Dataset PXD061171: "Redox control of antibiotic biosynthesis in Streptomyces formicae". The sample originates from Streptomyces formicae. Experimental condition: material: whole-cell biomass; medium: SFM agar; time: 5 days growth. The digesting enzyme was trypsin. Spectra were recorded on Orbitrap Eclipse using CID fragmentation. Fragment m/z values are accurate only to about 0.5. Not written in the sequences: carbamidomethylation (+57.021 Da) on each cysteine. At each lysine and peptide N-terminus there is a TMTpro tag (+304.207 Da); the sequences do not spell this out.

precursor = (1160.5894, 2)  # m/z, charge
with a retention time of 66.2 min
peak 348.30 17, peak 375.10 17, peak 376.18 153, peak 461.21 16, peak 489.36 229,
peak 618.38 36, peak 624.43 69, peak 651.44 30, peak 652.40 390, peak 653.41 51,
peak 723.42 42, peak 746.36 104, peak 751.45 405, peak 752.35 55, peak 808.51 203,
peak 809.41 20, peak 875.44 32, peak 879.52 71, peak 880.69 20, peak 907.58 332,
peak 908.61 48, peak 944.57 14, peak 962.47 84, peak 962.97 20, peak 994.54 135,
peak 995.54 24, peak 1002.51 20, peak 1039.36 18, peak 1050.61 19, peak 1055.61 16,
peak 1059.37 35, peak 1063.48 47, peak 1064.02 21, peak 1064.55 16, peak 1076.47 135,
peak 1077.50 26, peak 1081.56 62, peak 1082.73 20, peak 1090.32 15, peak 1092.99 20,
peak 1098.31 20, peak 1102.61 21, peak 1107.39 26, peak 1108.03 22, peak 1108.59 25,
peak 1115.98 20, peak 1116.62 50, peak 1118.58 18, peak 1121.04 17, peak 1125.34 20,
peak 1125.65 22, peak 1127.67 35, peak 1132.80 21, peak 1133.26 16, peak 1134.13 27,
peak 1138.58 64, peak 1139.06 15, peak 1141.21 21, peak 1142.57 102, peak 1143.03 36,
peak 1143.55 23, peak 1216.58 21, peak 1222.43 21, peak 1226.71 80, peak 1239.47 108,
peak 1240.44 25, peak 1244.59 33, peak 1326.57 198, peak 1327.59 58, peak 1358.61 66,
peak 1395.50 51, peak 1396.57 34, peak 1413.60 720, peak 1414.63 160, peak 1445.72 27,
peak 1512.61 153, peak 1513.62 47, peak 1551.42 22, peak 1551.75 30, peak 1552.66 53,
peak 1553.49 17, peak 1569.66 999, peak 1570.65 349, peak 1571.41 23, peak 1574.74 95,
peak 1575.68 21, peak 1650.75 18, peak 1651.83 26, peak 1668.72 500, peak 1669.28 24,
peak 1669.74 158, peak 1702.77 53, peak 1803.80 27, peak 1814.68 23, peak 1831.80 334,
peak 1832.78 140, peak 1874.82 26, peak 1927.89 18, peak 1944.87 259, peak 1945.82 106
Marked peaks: y6 at 618.38 | y7 +Q at 746.36 | y8 +E at 875.44 | y9 +S at 962.47 | y10 +N at 1076.47 | y11 +Y at 1239.47 | y12 +S at 1326.57 | y13 +S at 1413.60 | y14 +V at 1512.61 | y15 +G at 1569.66 | y16 +V at 1668.72 | y17 +Y at 1831.80 | y18 +L at 1944.87 | b1 +A at 376.18 | b2 +L at 489.36 | b3 +Y at 652.40 | b4 +V at 751.45 | b5 +G at 808.51 | b6 +V at 907.58 | b7 +S at 994.54 | b8 +S at 1081.56 | b9 +Y at 1244.59 | b10 +N at 1358.61 | b11 +S at 1445.72 | b12 +E at 1574.74 | b13 +Q at 1702.77 | b14 +T at 1803.80 | b15 +A at 1874.82 | y10-17 at 1059.37 | y11-17 at 1222.43 | y13-18 at 1395.50 | y15-18 at 1551.75 | y15-17 at 1552.66 | y16-18 at 1650.75 | y18-17 at 1927.89 | b9-18 at 1226.71 | a3 at 624.43 | a4 at 723.42 | a6 at 879.52 | b3 M+1 at 653.41 | b4 M+1 at 752.35 | b5 M+1 at 809.41 | b6 M+1 at 908.61 | b7 M+1 at 995.54 | y10 M+1 at 1077.50 | b8 M+1 at 1082.73 | y11 M+1 at 1240.44 | y12 M+1 at 1327.59 | y13 M+1 at 1414.63 | y14 M+1 at 1513.62 | y15-17 M+1 at 1553.49 | y15 M+1 at 1570.65 | b12 M+1 at 1575.68 | y17 M+1 at 1832.78 | y18 M+1 at 1945.82
Candidate: ALYVGVSSYNSEQTAEAAR, 0.99
Modifications: only the fixed ones
Calculated monoisotopic mass: 2319.1667 Da
Cleavages seen: 15 of 18
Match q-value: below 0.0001
Neutral mass: 2319.164 Da
Order not fixed by the main ion series: E16-R19